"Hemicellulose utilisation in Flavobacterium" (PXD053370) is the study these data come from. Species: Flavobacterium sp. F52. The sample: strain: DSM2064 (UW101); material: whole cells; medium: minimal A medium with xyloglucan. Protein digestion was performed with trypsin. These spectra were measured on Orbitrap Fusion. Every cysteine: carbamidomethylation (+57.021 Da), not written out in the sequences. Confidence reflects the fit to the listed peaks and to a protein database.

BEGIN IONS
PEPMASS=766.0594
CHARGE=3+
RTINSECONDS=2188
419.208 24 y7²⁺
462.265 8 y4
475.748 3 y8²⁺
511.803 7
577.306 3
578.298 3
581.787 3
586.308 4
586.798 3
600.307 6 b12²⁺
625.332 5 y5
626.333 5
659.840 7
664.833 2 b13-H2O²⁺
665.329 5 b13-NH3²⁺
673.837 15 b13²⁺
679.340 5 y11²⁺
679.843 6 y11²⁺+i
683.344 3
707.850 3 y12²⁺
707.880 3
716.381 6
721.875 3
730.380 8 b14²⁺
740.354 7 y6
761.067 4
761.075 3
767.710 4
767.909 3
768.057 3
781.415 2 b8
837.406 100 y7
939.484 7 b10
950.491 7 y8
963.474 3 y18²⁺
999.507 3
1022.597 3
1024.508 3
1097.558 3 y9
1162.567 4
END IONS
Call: ELKPGAGQTGPYFIPDYSISR
Chance of being right: 99%
Error: +1.2 ppm
Explained intensity: 74%
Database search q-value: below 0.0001
Precursor neutral mass: 2295.156 Da
Stretches of unproven order: E1-K3, P4-Q8, P11-Y12, S18-R21